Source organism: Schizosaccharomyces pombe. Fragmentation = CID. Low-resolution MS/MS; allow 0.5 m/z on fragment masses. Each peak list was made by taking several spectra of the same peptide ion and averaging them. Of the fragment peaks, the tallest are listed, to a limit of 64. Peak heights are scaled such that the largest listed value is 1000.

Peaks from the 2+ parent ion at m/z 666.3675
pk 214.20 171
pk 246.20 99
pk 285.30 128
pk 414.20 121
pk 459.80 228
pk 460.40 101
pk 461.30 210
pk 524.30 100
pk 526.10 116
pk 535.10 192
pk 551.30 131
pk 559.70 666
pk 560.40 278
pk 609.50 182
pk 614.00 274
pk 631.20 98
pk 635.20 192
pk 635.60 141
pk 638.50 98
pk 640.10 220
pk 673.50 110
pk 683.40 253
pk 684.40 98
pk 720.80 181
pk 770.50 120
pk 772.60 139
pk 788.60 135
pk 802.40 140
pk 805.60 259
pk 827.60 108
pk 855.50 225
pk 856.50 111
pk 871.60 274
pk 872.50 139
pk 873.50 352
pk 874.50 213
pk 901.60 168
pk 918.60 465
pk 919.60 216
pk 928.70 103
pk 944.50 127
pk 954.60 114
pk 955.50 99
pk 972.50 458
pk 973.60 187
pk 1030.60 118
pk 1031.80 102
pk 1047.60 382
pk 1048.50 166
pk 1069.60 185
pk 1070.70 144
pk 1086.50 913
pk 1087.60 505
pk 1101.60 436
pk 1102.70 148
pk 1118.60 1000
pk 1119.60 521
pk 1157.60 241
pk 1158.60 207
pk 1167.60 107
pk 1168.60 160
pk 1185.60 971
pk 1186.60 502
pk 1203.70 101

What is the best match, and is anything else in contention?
{"NVAELRSTTNVK": "confident"}

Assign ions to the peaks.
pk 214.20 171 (b2)
pk 246.20 99 (y2)
pk 285.30 128 (b3)
pk 414.20 121 (b4)
pk 459.80 228 (y8(2+))
pk 460.40 101 (none)
pk 461.30 210 (y4)
pk 524.30 100 (y9(2+))
pk 526.10 116 (none)
pk 535.10 192 (none)
pk 551.30 131 (none)
pk 559.70 666 (y10(2+))
pk 560.40 278 (none)
pk 609.50 182 (y11(2+))
pk 614.00 274 (none)
pk 631.20 98 (none)
pk 635.20 192 (none)
pk 635.60 141 (none)
pk 638.50 98 (none)
pk 640.10 220 (none)
pk 673.50 110 (none)
pk 683.40 253 (b6)
pk 684.40 98 (b6 13C)
pk 720.80 181 (none)
pk 770.50 120 (b7)
pk 772.60 139 (none)
pk 788.60 135 (none)
pk 802.40 140 (none)
pk 805.60 259 (y7)
pk 827.60 108 (none)
pk 855.50 225 (none)
pk 856.50 111 (none)
pk 871.60 274 (b8)
pk 872.50 139 (b8 13C)
pk 873.50 352 (none)
pk 874.50 213 (none)
pk 901.60 168 (none)
pk 918.60 465 (y8)
pk 919.60 216 (y8 13C)
pk 928.70 103 (none)
pk 944.50 127 (a9)
pk 954.60 114 (b9-H2O)
pk 955.50 99 (none)
pk 972.50 458 (b9)
pk 973.60 187 (b9 13C)
pk 1030.60 118 (y9-NH3)
pk 1031.80 102 (none)
pk 1047.60 382 (y9)
pk 1048.50 166 (y9 13C)
pk 1069.60 185 (b10-NH3)
pk 1070.70 144 (b10-NH3 13C)
pk 1086.50 913 (b10)
pk 1087.60 505 (b10 13C)
pk 1101.60 436 (y10-NH3)
pk 1102.70 148 (y10-NH3 13C)
pk 1118.60 1000 (y10)
pk 1119.60 521 (y10 13C)
pk 1157.60 241 (a11)
pk 1158.60 207 (none)
pk 1167.60 107 (b11-H2O)
pk 1168.60 160 (b11-NH3)
pk 1185.60 971 (b11)
pk 1186.60 502 (b11 13C)
pk 1203.70 101 (none)